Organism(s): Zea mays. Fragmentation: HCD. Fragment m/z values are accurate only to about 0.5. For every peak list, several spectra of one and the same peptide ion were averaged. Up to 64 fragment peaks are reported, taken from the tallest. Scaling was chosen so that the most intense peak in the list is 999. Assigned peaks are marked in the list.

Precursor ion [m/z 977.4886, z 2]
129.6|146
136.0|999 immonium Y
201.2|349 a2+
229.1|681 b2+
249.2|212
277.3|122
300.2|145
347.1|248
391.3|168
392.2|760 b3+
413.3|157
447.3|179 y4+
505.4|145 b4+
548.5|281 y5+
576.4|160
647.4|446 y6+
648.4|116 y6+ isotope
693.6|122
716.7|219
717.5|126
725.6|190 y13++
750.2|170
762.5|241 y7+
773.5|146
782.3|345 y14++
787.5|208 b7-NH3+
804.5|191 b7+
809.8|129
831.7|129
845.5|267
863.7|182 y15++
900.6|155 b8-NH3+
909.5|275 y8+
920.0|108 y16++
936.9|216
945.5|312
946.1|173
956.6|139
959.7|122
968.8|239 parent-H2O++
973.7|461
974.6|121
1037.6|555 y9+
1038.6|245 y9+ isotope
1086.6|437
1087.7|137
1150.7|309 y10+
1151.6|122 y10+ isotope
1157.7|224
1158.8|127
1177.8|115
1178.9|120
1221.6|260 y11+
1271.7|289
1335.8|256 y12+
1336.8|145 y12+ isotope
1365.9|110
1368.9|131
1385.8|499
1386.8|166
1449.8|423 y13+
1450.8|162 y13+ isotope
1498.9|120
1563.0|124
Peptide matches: {"DLYINNAIQM(+15.99)DVTGSRK": "99%"}
Chemical formula: C82H136N24O29S
Calculated monoisotopic mass: 1952.9626 Da